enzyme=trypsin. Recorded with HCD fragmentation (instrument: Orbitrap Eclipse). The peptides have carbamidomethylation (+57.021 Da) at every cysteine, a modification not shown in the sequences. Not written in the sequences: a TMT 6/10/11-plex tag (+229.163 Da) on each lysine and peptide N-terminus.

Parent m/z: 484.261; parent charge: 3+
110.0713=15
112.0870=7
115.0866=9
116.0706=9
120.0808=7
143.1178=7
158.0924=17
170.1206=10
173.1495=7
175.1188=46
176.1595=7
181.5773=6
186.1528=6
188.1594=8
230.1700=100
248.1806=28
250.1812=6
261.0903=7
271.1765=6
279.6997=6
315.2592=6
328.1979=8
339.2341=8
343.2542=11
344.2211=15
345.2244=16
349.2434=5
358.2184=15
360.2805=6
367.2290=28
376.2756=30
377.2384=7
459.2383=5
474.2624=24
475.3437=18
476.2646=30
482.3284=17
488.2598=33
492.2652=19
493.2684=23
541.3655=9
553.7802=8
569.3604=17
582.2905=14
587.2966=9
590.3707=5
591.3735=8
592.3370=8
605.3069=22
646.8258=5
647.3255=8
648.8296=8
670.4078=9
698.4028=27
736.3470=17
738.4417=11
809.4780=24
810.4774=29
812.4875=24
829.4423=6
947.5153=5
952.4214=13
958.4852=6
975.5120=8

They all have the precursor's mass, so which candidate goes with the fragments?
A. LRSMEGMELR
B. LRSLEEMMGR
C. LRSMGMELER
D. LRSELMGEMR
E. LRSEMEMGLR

Best fit: E
Totals of matched b and y ions: 6 for A, 4 for B, 4 for C, 6 for D and 13 for E.

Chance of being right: 0.99
Identified fragments: 112.0870 (R-NH3 immonium), 158.0924 (y1-NH3), 175.1188 (y1), 230.1700 (cleaved tag), 250.1812 (b2++), 271.1765 (y2-NH3), 315.2592 (a1), 328.1979 (y3-NH3), 343.2542 (b1), 345.2244 (y3), 358.2184 (b4++), 459.2383 (y4-NH3), 476.2646 (y4), 482.3284 (b2-NH3), 488.2598 (b6++), 553.7802 (b7++), 569.3604 (b3-NH3), 582.2905 (b8++), 587.2966 (y5-H2O), 605.3069 (y5), 698.4028 (b4-NH3), 736.3470 (y6), 829.4423 (b5-NH3), 947.5153 (a6), 952.4214 (y8), 958.4852 (b6-NH3), 975.5120 (b6)